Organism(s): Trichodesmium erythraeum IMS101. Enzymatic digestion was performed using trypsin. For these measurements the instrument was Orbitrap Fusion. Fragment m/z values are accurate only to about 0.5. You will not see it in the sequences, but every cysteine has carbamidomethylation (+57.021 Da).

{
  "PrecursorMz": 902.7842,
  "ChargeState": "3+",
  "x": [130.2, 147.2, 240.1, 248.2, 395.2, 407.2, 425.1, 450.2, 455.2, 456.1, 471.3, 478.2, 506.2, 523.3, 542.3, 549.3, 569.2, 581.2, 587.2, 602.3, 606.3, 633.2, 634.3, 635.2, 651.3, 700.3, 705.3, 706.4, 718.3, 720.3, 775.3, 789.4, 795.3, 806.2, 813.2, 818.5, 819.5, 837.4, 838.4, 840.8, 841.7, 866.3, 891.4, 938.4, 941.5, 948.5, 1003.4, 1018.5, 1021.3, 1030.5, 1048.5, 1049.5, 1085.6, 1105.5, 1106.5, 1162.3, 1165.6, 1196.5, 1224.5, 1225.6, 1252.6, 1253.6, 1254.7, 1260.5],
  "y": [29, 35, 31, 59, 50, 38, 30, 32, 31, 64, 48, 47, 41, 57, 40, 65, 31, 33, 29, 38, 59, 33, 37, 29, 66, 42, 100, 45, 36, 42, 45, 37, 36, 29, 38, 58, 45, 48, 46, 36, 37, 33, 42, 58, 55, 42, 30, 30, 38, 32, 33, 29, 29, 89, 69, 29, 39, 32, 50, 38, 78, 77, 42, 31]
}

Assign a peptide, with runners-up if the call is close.
GVIHAAGVLDDGFIQQM(ox)TWQQFTK
Assignment confidence: 99%

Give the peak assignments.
{"b8": 705.3, "b12": 1105.5, "b13": 1252.6, "b13 13C": 1253.6, "b12 13C": 1106.5, "y5": 651.3, "b6": 549.3, "b7": 606.3, "y2": 248.2, "b9": 818.5, "y7": 938.4, "y4": 523.3, "y3": 395.2, "y6": 837.4, "b5": 478.2, "b8 13C": 706.4, "b4": 407.2, "y1": 147.2, "b11": 1048.5, "b11-H2O": 1030.5, "y8": 1085.6}

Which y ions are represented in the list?
y1, y2, y3, y4, y5, y6, y7 and y8.